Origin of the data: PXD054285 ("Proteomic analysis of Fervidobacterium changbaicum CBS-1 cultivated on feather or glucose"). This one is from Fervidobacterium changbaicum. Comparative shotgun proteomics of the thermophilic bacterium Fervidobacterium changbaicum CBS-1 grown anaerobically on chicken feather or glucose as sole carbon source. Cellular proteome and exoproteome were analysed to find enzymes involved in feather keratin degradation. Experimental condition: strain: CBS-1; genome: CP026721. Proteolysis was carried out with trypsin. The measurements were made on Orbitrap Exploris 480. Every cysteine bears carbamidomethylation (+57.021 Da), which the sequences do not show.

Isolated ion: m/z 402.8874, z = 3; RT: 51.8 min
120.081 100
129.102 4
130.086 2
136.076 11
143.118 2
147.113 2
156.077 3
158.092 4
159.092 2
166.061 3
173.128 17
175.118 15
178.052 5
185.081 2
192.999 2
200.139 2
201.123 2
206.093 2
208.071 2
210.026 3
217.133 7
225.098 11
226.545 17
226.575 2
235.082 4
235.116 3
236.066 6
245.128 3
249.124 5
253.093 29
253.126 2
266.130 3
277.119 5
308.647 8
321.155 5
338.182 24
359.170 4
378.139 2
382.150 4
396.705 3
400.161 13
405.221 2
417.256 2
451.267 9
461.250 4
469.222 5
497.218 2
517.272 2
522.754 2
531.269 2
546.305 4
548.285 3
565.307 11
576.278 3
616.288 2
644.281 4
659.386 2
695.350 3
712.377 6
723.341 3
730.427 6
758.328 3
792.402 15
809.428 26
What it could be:
1. SLFEAIENRK (prob. 0.99)
PTMs: none; Elemental formula: C53H87N15O17; Calculated mass: 1205.6404 Da; Bonds covered: 6 of 9; Protein: SagB/ThcOx family dehydrogenase (CBS1_04060, A0ABX5QUM8); Position in protein: 58-67; Stretches of unproven order: S1-L2, F3-E4, N8-R9
Peak identities:
ion	m/z
immonium F	120.08
y1-H2O	129.10
y1-NH3	130.09
y1	147.11
a2	173.13
b2	201.12
y3	417.26
y4	546.31
y5	659.39
y6	730.43